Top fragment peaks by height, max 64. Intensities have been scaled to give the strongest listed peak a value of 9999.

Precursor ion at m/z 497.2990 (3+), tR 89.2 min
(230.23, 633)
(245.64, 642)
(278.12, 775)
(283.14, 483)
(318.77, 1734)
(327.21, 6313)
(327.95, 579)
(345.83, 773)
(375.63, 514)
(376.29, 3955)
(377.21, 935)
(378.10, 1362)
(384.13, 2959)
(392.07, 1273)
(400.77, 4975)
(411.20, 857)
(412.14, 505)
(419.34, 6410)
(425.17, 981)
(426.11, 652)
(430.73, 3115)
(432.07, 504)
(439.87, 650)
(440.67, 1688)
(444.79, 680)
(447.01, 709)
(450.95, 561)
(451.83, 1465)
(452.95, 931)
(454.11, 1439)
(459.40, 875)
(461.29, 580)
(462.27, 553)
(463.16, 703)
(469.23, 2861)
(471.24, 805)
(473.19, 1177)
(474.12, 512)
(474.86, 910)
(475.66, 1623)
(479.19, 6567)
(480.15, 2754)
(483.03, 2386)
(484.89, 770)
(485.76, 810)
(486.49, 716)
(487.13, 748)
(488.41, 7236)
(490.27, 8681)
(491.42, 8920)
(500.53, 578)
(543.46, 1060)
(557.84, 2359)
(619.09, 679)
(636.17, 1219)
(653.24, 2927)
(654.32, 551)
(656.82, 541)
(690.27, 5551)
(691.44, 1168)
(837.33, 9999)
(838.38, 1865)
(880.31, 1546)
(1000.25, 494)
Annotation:
| m/z | ion |
|---|---|
| 376.29 | y1 |
| 490.27 | y2 |
| 245.64 | y2++ |
| 653.24 | y3 |
| 327.21 | y3++ |
| 400.77 | y4++ |
| 543.46 | b3 |
| 690.27 | b4 |
| 345.83 | b4++ |
| 837.33 | b5 |
| 419.34 | b5++ |
| 557.84 | b7++ |
| 473.19 | y2-NH3 |
| 491.42 | precursor-H2O+++ |
| 377.21 | y1 isotope |
| 654.32 | y3 isotope |
| 691.44 | b4 isotope |
| 838.38 | b5 isotope |
Leading candidate: [+229.1629]-ISLFFYNK[+229.1629] (strong, 90%); or [+229.1629]-FLYVTFNK[+229.1629] (very weak, 5%)
The fragments do not clearly separate these candidates.
PTMs: a TMT 6/10/11-plex tag on the N-terminus and a TMT 6/10/11-plex tag on K8 | Chemical formula: C68[13C]8H114N12[15N]2O16 | Calculated monoisotopic mass: 1488.8746 Da | Precursor mass error: +0.4 ppm | Cleavages seen: 5 of 7 | Order taken from the database: I1-L3

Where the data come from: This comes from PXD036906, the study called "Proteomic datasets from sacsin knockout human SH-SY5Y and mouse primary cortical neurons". organism=Mus musculus. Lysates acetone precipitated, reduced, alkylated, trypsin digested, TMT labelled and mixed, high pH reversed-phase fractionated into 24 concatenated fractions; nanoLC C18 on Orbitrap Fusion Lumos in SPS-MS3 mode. Protein digestion was performed with trypsin. The experiment used CID for fragmentation. Low-resolution MS/MS; allow 0.5 m/z on fragment masses.